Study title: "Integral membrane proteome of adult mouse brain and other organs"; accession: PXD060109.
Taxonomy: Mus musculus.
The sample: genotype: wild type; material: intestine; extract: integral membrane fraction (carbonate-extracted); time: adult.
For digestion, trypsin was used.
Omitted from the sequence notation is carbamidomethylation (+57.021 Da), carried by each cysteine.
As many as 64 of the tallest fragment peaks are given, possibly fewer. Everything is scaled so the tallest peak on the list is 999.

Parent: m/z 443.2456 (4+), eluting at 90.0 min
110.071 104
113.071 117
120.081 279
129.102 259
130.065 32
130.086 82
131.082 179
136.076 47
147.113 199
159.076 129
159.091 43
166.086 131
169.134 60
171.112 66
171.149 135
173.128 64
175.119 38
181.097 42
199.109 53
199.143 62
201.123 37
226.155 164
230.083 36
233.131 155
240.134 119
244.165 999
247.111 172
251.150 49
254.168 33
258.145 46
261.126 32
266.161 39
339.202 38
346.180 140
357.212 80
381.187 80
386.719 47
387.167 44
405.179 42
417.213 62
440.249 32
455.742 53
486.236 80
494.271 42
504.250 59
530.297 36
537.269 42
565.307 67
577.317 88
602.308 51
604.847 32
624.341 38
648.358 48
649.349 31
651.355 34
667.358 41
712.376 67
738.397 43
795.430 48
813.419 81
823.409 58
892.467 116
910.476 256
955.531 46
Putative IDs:
1. GTVVM[Oxidation]IPTFALHKDPK, 99%
Mods: oxidation on M5; Monoisotopic mass: 1768.9546 Da; Cleavages seen: 9 of 15; Source protein: Cytochrome P450 3A13 (Cyp3a13, Q64464); Protein positions: 391-406; Organism: Mus musculus; Precursor neutral mass: 1768.953 Da
Ion assignments: imm. H (110.071), imm. F (120.081), y1-H2O+ (129.102), y1-NH3+ (130.086), a2+ (131.082), y1+ (147.113), b2+ (159.076), PT-CO internal (171.112), VV-CO internal (171.149), TV-CO internal (173.128), PT-H2O internal (181.097), PT internal (199.109), VV internal (199.143), TV internal (201.123), y2-H2O+ (226.155), M[Oxidation]I-CO internal (233.131), b3-H2O+ (240.134), y2+ (244.165), VM[Oxidation] internal (247.111), LH internal (251.150), b3+ (258.145), M[Oxidation]I internal (261.126), HK internal (266.161), b4-H2O+ (339.202), VVM[Oxidation] internal (346.180), b4+ (357.212), HKD internal (381.187), PTFA internal (417.213), b5-CH4SO+ (440.249), b5-H2O+ (486.236), LHKD internal (494.271), b5+ (504.250), PTFAL internal (530.297), y10++ (577.317), y5+ (624.341), PTFALH internal (667.358), y8+ (955.531)